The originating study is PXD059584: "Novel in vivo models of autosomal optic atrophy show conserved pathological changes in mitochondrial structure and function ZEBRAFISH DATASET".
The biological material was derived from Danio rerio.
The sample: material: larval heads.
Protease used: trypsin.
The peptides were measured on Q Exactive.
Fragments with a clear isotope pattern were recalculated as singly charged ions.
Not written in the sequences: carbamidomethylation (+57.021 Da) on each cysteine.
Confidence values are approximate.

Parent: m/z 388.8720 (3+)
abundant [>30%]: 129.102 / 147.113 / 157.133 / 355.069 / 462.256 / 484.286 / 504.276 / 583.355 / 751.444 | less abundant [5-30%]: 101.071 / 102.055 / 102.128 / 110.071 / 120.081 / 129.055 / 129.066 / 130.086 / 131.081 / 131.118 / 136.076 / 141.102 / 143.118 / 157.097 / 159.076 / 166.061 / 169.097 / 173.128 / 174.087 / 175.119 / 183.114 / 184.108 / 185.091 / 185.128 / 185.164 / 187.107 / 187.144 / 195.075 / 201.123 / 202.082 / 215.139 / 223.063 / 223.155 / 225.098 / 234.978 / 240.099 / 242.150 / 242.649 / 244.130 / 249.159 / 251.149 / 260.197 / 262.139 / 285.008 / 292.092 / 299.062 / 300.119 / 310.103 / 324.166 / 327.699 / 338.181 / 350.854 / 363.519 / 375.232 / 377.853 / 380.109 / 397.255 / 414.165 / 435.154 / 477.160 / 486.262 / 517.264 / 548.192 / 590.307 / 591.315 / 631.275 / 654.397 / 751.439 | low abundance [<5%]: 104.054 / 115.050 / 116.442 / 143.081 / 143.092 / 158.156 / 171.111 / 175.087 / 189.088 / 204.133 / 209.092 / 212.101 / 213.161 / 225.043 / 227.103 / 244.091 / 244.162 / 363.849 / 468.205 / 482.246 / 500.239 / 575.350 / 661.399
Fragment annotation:
y1 +K	147.113
y2 +L	260.197
y3 +H	397.255
y4 +S	484.286
y4++	242.649
y5 +V	583.355
y6 +A	654.397
y6++	327.699
y7 +P	751.444
y10+++ +PSD	350.854
b2 +NP	212.101
b4 +SD	414.165
y1-H2O	129.102
y1-NH3	130.086
y10-NH3++	517.264
b2-NH3	195.075
a2	184.108
internal PSD	300.119
internal VSH	324.166
internal SHL	338.181
internal PSDPA	468.205
immonium H	110.071
ID: NPSDPAVSHLK, probability 99%
Elemental formula: C50H81N15O17; Theoretical neutral mass: 1163.5935 Da; Error: +0.6 ppm; Intensity explained: 37%; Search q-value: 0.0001; Organism: Danio rerio; Neutral mass: 1163.594 Da; Residues the ladder does not order: S3-D4